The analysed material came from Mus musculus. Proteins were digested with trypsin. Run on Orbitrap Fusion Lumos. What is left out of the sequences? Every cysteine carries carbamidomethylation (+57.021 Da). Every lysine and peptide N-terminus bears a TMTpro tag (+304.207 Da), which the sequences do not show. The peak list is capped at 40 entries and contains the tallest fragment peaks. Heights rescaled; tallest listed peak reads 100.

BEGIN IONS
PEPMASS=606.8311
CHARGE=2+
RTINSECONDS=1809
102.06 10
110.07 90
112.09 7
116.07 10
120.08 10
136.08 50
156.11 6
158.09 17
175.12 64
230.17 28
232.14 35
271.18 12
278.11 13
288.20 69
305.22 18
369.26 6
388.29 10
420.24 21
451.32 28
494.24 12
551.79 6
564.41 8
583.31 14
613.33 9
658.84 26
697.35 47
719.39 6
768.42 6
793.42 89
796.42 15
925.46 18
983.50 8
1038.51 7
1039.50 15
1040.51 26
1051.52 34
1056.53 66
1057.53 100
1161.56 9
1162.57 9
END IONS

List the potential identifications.
DYNVEIR
Certainty: 99%

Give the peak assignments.
imm(E) at 102.06 | imm(R-NH3) at 112.09 | imm(Y) at 136.08 | y1-NH3 at 158.09 | y1 at 175.12 | y2-NH3 at 271.18 | internal-YN at 278.11 | y2 at 288.20 | whole tag at 305.22 | b1 at 420.24 | b2 at 583.31 | y5-NH3 at 613.33 | b3 at 697.35 | y6 at 793.42 | b4 at 796.42 | b5 at 925.46